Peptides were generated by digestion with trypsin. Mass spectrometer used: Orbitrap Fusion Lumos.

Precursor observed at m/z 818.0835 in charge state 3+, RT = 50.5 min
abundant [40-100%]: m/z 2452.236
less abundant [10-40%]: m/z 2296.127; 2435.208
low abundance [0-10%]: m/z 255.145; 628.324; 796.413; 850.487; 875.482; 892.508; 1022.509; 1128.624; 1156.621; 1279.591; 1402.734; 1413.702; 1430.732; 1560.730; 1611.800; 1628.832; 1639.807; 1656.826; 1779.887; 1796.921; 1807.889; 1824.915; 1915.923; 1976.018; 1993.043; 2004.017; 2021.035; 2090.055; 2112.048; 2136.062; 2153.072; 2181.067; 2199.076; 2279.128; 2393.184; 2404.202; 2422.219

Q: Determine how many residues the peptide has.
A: Its length is 22 residues.

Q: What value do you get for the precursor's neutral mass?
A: In daltons, 2451.229, from (m/z − 1.00728) × 3.

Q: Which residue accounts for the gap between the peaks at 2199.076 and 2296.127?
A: The interval measures 97.051 and matches proline (P), residue mass 97.053.

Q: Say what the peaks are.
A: y_2-NH3 255.145, y_5 628.324, y_7 796.413, b_8-NH3 875.482, b_8 892.508, y_9 1022.509, b_11-NH3 1156.621, y_11 1279.591, a_13 1402.734, b_13-NH3 1413.702, b_13 1430.732, y_14 1560.730, a_15 1628.832, b_15-NH3 1639.807, b_15 1656.826, a_17 1796.921, b_17-NH3 1807.889, b_17 1824.915, y_17 1915.923, a_19 1993.043, b_19-NH3 2004.017, b_19 2021.035, y_19 2112.048, a_20 2153.072, b_20 2181.067, y_20 2199.076, y_21 2296.127, prec 2452.236

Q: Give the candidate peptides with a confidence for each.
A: RPSPVQARPPSPC[Carbamidomethyl]PEPAPVC[Carbamidomethyl]PR
P(correct): 99%

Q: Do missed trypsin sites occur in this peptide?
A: Missed cleavages: none.

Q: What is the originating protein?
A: Uncharacterized protein (g.33576, A0A1B6GL70, Cuerna arida), residues 416 to 437.

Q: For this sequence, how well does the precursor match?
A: The deviation from the calculated m/z of 818.0827 is +0.9 ppm.

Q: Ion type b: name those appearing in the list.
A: b8, b13, b15, b17, b19 and b20.